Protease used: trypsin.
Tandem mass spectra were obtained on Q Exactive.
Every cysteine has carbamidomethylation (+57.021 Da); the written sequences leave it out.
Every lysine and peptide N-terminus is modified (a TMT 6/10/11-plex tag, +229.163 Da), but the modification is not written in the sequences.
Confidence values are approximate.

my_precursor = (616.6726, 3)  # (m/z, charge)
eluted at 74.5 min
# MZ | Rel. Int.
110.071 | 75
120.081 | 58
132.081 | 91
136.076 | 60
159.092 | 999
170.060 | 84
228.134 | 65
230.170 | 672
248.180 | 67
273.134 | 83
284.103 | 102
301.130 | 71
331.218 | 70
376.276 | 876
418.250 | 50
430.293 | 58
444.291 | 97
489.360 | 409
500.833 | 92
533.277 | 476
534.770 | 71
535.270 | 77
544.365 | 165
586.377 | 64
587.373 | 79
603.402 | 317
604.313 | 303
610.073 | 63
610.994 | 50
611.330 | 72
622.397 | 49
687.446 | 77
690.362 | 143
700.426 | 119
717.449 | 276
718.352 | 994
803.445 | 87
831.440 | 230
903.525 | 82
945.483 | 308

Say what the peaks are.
{"y1": 376.276, "y2": 489.360, "y3": 603.402, "y4": 717.449, "y5": 903.525, "b1": 331.218, "b2": 418.250, "b3": 533.277, "b4": 604.313, "b5": 718.352, "b6": 831.440, "b7": 945.483, "y3-NH3": 586.377, "y4-NH3": 700.426, "a5": 690.362, "a6": 803.445, "p-NH3^3+": 610.994, "int NI": 228.134, "int NW-CO": 273.134, "int NW": 301.130, "Imm-W": 159.092, "tag ion": 230.170, "p-NH3^3+ isotope": 611.330}

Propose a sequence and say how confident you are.
#1 TSDANINWNNLK | 99%